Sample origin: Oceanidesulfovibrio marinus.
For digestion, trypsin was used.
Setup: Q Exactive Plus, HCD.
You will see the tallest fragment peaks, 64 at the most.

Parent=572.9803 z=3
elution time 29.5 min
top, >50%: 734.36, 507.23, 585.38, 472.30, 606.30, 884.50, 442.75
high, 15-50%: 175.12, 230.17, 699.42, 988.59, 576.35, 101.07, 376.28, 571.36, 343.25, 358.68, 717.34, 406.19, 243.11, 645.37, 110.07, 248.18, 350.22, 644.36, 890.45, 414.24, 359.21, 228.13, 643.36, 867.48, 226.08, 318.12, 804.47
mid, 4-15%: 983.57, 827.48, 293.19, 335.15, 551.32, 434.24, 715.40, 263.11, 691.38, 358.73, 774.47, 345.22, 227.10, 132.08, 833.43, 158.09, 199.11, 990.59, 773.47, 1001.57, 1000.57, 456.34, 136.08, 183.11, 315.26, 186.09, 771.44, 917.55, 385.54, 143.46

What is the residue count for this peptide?
13 residues long.

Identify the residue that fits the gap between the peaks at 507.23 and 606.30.
The gap amounts to 99.07; the matching residue is valine (V) at residue mass 99.07.

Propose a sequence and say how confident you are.
1. (+229.16)-ELINQGVQVTAC(+57.02)R: 99%

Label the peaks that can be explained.
175.12 y1
335.15 y2
406.19 y3
507.23 y4
606.30 y5
734.36 y6
833.43 y7
890.45 y8
359.21 b1
472.30 b2
585.38 b3
699.42 b4
827.48 b5
884.50 b6
983.57 b7
158.09 y1-NH3
318.12 y2-NH3
717.34 y6-NH3
358.68 y6-H2O++
867.48 b6-NH3
186.09 int. QG
228.13 int. IN
243.11 int. NQ
101.07 immonium Q
230.17 intact tag